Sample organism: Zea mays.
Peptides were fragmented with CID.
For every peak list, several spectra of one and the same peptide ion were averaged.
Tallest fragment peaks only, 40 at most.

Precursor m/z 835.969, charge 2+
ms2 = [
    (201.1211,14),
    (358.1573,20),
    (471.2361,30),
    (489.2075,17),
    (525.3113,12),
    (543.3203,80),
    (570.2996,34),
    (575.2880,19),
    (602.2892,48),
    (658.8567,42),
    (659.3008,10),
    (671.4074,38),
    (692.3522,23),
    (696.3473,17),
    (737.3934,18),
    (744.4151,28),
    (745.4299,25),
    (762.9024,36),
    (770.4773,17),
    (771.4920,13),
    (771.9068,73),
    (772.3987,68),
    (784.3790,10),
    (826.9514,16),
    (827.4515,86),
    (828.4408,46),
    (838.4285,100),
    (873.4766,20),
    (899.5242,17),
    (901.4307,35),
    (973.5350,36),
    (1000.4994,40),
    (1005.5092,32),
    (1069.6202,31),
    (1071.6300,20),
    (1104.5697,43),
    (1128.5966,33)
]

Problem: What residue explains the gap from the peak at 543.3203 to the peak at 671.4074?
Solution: The residue matching the gap of 128.0871 is lysine (K), residue mass 128.0950.

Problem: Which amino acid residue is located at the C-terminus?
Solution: Lysine [K].

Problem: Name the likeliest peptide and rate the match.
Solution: KAC[+57.0215]ELGLEVKPWIK
Confidence: 0.99

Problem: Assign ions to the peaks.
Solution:
y4	543.32
y5	671.41
y6	770.48
y7	899.52
y9	1069.62
y13++	771.91
b4	489.21
b5	602.29
b6	659.30
b7	772.40
b8	901.43
b9	1000.50
b10	1128.60
b13++	762.90
y4-H2O	525.31
precursor-H2O++	826.95
precursor-NH3++	827.45
y6 M+1	771.49

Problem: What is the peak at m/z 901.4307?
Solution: mz=901.4307; ion=b8; description=the first 8 residues (KACELGLE), charge 1+